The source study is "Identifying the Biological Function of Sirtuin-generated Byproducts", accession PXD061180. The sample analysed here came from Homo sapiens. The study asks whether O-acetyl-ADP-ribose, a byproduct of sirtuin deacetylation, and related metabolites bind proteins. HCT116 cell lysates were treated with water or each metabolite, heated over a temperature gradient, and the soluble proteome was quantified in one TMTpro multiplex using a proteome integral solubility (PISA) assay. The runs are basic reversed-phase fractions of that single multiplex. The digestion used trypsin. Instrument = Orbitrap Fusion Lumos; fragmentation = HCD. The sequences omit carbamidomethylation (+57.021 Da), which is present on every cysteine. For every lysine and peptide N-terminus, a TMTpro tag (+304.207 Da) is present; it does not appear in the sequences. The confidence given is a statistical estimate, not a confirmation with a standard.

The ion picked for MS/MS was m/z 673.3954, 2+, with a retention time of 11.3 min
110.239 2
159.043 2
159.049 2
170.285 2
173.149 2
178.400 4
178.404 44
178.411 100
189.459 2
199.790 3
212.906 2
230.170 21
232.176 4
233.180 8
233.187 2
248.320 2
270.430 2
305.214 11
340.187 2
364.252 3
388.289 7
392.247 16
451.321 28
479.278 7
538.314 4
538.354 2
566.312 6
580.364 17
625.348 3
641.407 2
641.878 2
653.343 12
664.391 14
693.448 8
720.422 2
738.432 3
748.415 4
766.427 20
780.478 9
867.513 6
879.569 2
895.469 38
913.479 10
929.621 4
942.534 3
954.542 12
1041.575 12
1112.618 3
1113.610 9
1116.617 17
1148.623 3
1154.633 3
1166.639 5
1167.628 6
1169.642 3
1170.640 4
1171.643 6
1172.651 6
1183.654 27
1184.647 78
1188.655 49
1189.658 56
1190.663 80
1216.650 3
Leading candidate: SSSEISK - 90%
Chemical formula: C45[13C]14H102N10[15N]4O20
Theoretical neutral mass: 1344.7746 Da
Share of listed intensity explained: 19%
Bonds covered: 5 of 6
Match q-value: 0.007
From protein: Sodium channel protein type 8 subunit alpha (SCN8A, Q9UQD0)
Species: Homo sapiens
Observed mass: 1344.776 Da
Residues the ladder does not order: E4-I5
Annotated peaks:
895.469: b6
451.321: y1
392.247: b1
664.391: precursor-H2O++
954.542: y6
305.214: intact tag
780.478: y4
479.278: b2
566.312: b3
867.513: y5
538.314: a3
364.252: a1
538.354: y2